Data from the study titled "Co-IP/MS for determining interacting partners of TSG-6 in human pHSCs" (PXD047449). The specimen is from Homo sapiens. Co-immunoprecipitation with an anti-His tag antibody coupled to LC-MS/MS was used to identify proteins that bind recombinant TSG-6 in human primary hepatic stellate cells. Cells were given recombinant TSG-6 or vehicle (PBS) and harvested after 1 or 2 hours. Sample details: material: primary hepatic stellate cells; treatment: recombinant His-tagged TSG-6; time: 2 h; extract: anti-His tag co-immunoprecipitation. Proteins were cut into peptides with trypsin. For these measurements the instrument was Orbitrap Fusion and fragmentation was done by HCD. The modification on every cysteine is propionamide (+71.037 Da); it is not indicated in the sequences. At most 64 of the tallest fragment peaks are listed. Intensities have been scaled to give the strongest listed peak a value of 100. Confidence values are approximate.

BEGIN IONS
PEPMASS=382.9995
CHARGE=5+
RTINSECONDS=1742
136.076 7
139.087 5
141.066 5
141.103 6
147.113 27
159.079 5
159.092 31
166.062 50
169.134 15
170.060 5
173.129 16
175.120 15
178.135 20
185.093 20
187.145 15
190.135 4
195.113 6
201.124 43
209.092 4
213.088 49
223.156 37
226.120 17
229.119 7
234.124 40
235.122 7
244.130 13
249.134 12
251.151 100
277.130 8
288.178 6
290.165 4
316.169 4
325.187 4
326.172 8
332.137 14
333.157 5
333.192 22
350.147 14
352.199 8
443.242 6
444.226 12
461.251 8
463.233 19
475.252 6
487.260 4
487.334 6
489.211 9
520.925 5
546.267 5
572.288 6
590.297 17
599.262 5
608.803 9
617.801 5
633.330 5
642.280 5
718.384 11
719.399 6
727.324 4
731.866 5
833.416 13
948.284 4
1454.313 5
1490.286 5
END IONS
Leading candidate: TLHPDLGTDKDKEQWK
Confidence: almost certain, 99%
Other possibilities: none
Modified residues: none
Molecular formula: C84H131N23O28
Error: +4.0 ppm
Species: Homo sapiens
Order taken from the database: T1-H3, D5-L6, G7-K10
Ion assignments: y1 at 147.113; imm W at 159.092; a2 at 187.145; y2-17 at 316.169; int(PDL) at 326.172; y2 at 333.192; int(HPD) at 350.147; b3 at 352.199; y3-18 at 443.242; y3-17 at 444.226; y3 at 461.251; int(LHPD) at 463.233; b5-18 at 546.267; y4-18 at 572.288; y4 at 590.297; y10-18^2 at 608.803; y10^2 at 617.801; y5 at 718.384; y12^2 at 731.866; y6 at 833.416